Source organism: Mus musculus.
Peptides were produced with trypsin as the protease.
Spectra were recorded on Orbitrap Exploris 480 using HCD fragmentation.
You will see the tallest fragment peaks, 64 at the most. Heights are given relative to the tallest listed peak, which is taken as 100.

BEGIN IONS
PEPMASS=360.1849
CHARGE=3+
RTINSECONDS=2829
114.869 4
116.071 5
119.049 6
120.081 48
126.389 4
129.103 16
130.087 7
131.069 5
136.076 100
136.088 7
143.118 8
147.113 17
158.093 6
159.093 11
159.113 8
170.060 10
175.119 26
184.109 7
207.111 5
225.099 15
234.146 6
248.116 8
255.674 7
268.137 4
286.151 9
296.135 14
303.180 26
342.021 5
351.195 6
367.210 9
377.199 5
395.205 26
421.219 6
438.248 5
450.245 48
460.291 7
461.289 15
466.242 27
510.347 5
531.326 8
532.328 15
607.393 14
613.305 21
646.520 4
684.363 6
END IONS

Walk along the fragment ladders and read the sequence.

The neutral mass calculated from the precursor m/z 360.1849 and charge 3+ is 1077.533 Da.

y series, C-terminal residue first, counted from water plus a proton (19.018):
y1 175.119: +156.101 = R
y2 303.180: +128.061 = Q
y3 450.245: +147.065 = F
y4 613.305: +163.060 = Y
From the last y ion to the whole peptide (MH+): 465.24 = residues left unassigned

b-ion ladder, read starting at the N-terminus, from a single proton (1.007):
b2 225.099: +224.092 = a gap, perhaps H + S
b3 296.135: +71.036 = A
b4 395.205: +99.070 = V
b5 466.242: +71.037 = A

Together the steps give (224.092 Da)AVAYFQR, with each open stretch written as its mass.

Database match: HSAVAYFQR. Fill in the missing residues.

- HS: calculated 224.091, observed 224.092
Whole peptide: calculated 1077.536 Da, measured 1077.533.

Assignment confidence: almost certain
Assigned peaks:
y1: 175.119
y2: 303.180
y3: 450.245
y4: 613.305
b2: 225.099
b3: 296.135
b4: 395.205
b5: 466.242
y1-NH3: 158.093
y2-NH3: 286.151
b4-H2O: 377.199
a3: 268.137
a4: 367.210
a5: 438.248
imm. F: 120.081
imm. Y: 136.076